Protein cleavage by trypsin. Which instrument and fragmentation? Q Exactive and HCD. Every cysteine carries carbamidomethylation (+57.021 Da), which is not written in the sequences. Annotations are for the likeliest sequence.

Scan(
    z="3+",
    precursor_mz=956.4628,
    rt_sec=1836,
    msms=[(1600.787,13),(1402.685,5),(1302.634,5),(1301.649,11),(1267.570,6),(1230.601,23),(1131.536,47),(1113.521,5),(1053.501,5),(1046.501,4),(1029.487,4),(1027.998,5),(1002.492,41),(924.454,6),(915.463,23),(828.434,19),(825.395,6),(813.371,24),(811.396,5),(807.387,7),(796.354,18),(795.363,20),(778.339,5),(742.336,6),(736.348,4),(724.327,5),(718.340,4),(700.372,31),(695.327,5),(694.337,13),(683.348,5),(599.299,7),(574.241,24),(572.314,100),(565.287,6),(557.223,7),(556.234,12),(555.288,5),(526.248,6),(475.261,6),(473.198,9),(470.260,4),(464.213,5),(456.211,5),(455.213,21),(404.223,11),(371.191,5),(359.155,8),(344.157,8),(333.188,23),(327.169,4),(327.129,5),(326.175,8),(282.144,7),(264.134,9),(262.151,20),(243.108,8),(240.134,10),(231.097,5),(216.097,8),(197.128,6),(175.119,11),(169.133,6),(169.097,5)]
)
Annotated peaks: {"175.12": "y(1)", "262.15": "y(2)", "333.19": "y(3)", "404.22": "y(4)", "475.26": "y(5)", "572.31": "y(6)", "700.37": "y(7)", "828.43": "y(8)", "915.46": "y(9)", "1002.49": "y(10)", "1131.54": "y(11)", "1230.60": "y(12)", "1301.65": "y(13)", "1402.69": "y(14)", "1600.79": "y(16)", "1028.00": "y(20)^2", "231.10": "b(2)", "359.16": "b(3)", "473.20": "b(4)", "574.24": "b(5)", "742.34": "b(7)", "813.37": "b(8)", "1267.57": "b(12)", "555.29": "y(6)-NH3", "683.35": "y(7)-NH3", "811.40": "y(8)-NH3", "1113.52": "y(11)-H2O", "556.23": "b(5)-H2O", "557.22": "b(5)-NH3", "724.33": "b(7)-H2O", "795.36": "b(8)-H2O", "169.10": "int(PA)", "169.13": "int(PV-CO)", "197.13": "int(PV)", "216.10": "int(NT)", "240.13": "int(PAA)", "243.11": "int(QN)", "344.16": "int(QNT)", "371.19": "int(PTTA)", "455.21": "int(PVEE)", "470.26": "int(PTTAV)", "599.30": "int(PTTAVE)"}
Interpretation: TEQNTPAAPVEEPTTAVESSQQPAAASR, very high
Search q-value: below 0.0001 | Measured neutral mass: 2866.367 Da | Residues the ladder does not order: T1-E2, P6-A7, P9-E12, P13-T14